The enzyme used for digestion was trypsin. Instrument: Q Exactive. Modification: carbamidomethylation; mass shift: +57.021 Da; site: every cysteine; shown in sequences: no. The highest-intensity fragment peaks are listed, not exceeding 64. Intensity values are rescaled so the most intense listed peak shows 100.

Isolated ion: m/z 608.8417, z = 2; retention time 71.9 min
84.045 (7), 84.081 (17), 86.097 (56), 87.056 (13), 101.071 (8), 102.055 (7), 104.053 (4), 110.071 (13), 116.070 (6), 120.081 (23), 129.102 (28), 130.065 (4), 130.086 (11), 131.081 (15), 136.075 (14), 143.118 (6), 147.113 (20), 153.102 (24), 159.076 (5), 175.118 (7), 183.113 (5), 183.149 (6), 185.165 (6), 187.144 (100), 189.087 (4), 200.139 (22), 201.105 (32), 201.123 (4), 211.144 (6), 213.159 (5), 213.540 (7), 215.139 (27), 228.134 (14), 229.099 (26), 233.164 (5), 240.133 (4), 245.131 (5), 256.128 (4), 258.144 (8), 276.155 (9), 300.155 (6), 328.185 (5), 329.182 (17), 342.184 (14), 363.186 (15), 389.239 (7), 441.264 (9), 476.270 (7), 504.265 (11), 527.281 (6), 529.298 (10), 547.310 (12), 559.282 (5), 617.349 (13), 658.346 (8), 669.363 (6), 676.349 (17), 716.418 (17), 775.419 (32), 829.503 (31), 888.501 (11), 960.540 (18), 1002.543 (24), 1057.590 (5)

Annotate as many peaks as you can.
a2 = 187.14, immonium L/I = 86.10, y7 = 775.42, y1-H2O = 129.10, b2 = 215.14, y9 = 1002.54, internal LN-CO = 200.14, y1 = 147.11, y6 = 676.35, b3 = 329.18, immonium K-NH3 = 84.08, y3 = 363.19, internal LN = 228.13, immonium N = 87.06, y5 = 547.31, y8 = 888.50, y1-NH3 = 130.09, y5-H2O = 529.30, y2 = 276.16, y2-H2O = 258.14, y6-H2O = 658.35, y4 = 476.27, immonium E = 102.06, immonium E-H2O = 84.05, internal IV-CO = 185.17, internal VEA = 300.16, internal LS-H2O = 183.11, internal IV = 213.16, internal LS = 201.12

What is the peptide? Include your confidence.
1. TLNIVEALSEK - very strong

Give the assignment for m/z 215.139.
m/z 215.139: b2, the first 2 residues (TL), charge 1+.

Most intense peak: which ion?
m/z 187.144 corresponds to a2, i.e. the first 2 residues (TL), charge 1+, minus CO.

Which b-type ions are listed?
b2 and b3.

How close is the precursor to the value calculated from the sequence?
Taking 608.8428 as the calculated m/z, the error equals -1.8 ppm.